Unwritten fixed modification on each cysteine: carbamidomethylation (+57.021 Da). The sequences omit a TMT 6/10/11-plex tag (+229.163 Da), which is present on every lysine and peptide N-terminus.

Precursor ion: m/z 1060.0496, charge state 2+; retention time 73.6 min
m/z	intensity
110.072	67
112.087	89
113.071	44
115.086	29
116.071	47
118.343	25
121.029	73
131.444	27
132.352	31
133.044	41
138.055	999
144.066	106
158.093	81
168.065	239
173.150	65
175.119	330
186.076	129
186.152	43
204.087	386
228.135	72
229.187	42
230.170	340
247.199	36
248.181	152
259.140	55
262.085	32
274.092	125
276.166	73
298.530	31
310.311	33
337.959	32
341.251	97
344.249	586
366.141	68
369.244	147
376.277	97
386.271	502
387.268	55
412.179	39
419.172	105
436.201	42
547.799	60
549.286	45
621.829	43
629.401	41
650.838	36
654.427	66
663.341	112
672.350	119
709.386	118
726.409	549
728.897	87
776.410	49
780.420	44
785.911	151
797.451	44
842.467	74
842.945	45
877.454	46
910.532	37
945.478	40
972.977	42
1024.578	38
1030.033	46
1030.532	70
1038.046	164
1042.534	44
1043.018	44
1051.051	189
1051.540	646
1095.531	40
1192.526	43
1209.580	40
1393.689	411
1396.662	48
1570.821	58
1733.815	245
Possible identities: {"RPQDALNSMTLNICTR": 0.99}
Mods: only the fixed ones; Molecular formula: C84[13C]4H152N27[15N]O28S2; Monoisotopic mass: 2118.0877 Da; Measured neutral mass: 2118.085 Da; Residues the ladder does not order: P2-D4, S8-M9
Peak assignments: 175.119 y1; 276.166 y2; 436.201 y3; 549.286 y4; 776.410 y6; 877.454 y7; 1095.531 y9; 1209.580 y10; 1393.689 y12; 1733.815 y15; 386.271 b1; 726.409 b4; 797.451 b5; 910.532 b6; 1024.578 b7; 621.829 b9^2; 672.350 b10^2; 728.897 b11^2; 1570.821 b12; 785.911 b12^2; 842.467 b13^2; 972.977 b15^2; 158.093 y1-NH3; 259.140 y2-NH3; 419.172 y3-NH3; 1192.526 y10-NH3; 709.386 b4-NH3; 780.420 b5-NH3; 547.799 b8-NH3^2; 663.341 b10-H2O^2; 1051.051 p-H2O^2; 1051.540 p-NH3^2; 228.135 LN internal; 262.085 CT internal; 112.087 Imm-R-NH3; 133.044 Imm-C(cam); 230.170 tag ion

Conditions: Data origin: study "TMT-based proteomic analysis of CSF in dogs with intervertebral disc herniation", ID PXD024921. The sample is from Canis lupus familiaris. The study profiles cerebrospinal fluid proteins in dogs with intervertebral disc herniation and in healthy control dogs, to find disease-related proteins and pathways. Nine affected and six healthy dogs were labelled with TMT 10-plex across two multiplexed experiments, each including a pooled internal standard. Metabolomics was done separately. Sample details: material: cerebrospinal fluid; multiplexed groups: intervertebral disc herniation and healthy control, with pooled internal standard. For digestion, trypsin was used. Source instrument: Q Exactive Plus.